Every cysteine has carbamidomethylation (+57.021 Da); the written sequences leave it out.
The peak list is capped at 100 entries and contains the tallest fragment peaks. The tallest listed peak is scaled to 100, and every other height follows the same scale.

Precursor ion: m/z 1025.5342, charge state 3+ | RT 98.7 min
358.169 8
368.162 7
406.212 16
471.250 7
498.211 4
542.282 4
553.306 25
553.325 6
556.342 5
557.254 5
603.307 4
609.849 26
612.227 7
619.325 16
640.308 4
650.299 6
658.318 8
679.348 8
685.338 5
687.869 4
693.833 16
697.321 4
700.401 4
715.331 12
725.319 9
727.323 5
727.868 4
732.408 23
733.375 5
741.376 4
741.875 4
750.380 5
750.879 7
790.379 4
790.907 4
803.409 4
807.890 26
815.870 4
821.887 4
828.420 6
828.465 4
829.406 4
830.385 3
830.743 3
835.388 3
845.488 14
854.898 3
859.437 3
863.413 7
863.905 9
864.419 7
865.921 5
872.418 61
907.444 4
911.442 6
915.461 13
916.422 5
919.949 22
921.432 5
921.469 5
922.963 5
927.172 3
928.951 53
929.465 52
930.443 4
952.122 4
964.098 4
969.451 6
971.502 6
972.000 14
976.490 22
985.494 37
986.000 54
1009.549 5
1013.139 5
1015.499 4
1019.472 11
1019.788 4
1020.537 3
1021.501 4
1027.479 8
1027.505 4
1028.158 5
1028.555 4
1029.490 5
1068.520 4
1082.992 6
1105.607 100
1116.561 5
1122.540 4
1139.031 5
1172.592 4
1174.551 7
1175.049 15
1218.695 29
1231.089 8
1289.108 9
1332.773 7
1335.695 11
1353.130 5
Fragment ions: 406.212 y_3+ +MQK | 619.325 y_5+ +NV | 732.408 y_6+ +L | 845.488 y_7+ +L | 1105.607 y_9+ +PY | 553.306 y_9++ | 1218.695 y_10+ +L | 609.849 y_10++ | 916.422 b_8+ | 1029.490 b_9+ +I | 658.318 b_12++ +GTQ | 693.833 b_13++ +A | 750.380 b_14++ +L | 807.890 b_15++ +D | 872.418 b_16++ +E | 928.951 b_17++ +I | 985.494 b_18++ +L | 828.465 y_7-NH3+ | 725.319 b_6-NH3+ | 1068.520 b_10-H2O+ | 741.376 b_14-H2O++ | 741.875 b_14-NH3++ | 863.413 b_16-H2O++ | 863.905 b_16-NH3++ | 919.949 b_17-H2O++ | 976.490 b_18-H2O++ | 700.401 int PYLLNV | 750.879 b_14++ 13C | 986.000 b_18++ 13C
Putative peptide: TFENLHSSIGTQALDEILPYLLNVMQK
Confidence: 99%
Also possible: n/a
Mods: none | Calculated monoisotopic mass: 3073.5794 Da | Precursor error: +0.4 ppm | Bonds covered: 13 of 26 | Observed mass: 3073.581 Da | Stretches of unproven order: T1-S8, G10-Q12, P19-Y20, N23-V24, M25-K27

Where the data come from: Origin (species): Adineta vaga. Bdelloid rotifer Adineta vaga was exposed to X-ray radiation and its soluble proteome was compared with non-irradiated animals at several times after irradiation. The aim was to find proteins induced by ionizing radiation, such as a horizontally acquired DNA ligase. Experimental condition: material: whole animal soluble protein extract. The peptides come from proteins digested with trypsin. The data come from timsTOF Pro.